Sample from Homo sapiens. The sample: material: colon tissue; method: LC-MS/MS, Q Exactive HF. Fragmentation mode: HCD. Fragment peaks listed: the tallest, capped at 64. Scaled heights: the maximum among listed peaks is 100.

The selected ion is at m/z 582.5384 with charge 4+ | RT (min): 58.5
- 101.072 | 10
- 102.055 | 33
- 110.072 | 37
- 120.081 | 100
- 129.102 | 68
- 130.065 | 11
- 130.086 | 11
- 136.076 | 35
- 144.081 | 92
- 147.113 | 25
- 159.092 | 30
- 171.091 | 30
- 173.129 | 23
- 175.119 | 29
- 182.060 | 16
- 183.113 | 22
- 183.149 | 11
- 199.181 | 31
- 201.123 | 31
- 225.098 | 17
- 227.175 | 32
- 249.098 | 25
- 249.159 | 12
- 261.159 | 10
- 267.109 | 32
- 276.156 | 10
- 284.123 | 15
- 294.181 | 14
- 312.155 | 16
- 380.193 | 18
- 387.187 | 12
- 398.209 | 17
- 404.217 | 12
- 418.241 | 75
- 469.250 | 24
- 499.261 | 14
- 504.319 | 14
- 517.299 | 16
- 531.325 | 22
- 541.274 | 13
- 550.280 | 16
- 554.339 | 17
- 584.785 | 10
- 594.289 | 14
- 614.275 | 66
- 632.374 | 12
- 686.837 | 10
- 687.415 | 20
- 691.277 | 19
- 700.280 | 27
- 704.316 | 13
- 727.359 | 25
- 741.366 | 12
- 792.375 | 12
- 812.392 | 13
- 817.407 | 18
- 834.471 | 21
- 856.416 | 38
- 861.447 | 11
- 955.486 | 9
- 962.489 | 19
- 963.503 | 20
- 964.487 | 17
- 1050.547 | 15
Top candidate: RQVDDLEVWSHTNDTIGSVR 99%
Modifications: none
Molecular formula: C98H155N31O35
Error: -2.4 ppm
From protein: Ubiquitin carboxyl-terminal hydrolase 9X (USP9X, Q93008)
Organism: Homo sapiens
Peak annotations: y1 (175.119), y4 (418.241), y5 (531.325), y6 (632.374), y8 (861.447), y9 (962.489), y10^2 (550.280), y12^2 (686.837), b4 (499.261), b7 (856.416), b8 (955.486), y10-18^2 (541.274), y11-18^2 (584.785), y13-18^2 (727.359), y14-17^2 (792.375), DTIG internal (387.187), Q immonium (101.072), E immonium (102.055), H immonium (110.072), W immonium (159.092)